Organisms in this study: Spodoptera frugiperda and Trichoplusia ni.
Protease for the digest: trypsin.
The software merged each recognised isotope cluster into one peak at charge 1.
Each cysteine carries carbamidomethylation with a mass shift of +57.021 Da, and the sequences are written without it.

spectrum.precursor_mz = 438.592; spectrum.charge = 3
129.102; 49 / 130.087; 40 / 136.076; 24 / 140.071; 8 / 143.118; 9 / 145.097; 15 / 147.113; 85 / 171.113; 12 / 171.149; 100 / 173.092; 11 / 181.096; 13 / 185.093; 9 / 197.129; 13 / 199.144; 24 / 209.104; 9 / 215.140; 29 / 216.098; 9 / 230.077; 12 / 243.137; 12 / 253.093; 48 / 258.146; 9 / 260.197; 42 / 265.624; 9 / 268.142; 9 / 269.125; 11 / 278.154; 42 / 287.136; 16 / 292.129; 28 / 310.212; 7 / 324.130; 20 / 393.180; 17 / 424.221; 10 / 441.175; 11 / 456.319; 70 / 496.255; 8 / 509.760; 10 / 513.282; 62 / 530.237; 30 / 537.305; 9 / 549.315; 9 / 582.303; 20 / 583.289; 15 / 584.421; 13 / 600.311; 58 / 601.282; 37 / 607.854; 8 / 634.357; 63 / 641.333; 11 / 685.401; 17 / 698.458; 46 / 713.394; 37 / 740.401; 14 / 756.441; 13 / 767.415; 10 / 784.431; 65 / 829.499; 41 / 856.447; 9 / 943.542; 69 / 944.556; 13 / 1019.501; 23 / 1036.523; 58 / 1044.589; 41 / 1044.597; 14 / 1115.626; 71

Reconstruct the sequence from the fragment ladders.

Given a precursor m/z of 438.592 and a charge of 3+, the neutral mass equals 1312.754 Da.

y series, reading in from the C-terminus, initial value water plus a proton (19.018):
y1 147.113: +128.095 = K
y2 260.197: +113.084 = L/I
y4 456.319: +196.122 = maybe P + V; order not shown
y6 698.458: +242.139 = maybe E + L/I, or K + N; order not shown
y7 829.499: +131.041 = M
y8 943.542: +114.043 = N
y9 1044.589: +101.047 = T
y10 1115.626: +71.037 = A
Step from the final y ion to the whole peptide (MH+): 198.14 = a mass that would fit V + V

These steps get as far as [198.14 Da]ATNM[242.139 Da][196.122 Da]LK, leaving the gaps open. Each L may be isoleucine.

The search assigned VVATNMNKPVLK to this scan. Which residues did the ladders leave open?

198.14: VV, 198.137 by calculation
242.139: NK, 242.138 by calculation
196.122: PV, 196.121 by calculation
The whole peptide comes to 1312.754 Da, against 1312.754 measured.

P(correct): 0.99
Matched peaks: 129.102 = y1-H2O, 130.087 = y1-NH3, 147.113 = y1, 171.149 = a2, 199.144 = b2, 260.197 = y2, 269.125 = internal ATN-H2O, 287.136 = internal ATN, 310.212 = internal PVL, 456.319 = y4, 549.315 = y10-H2O(2+), 607.854 = y11(2+), 698.458 = y6, 829.499 = y7, 943.542 = y8, 1044.589 = y9, 1115.626 = y10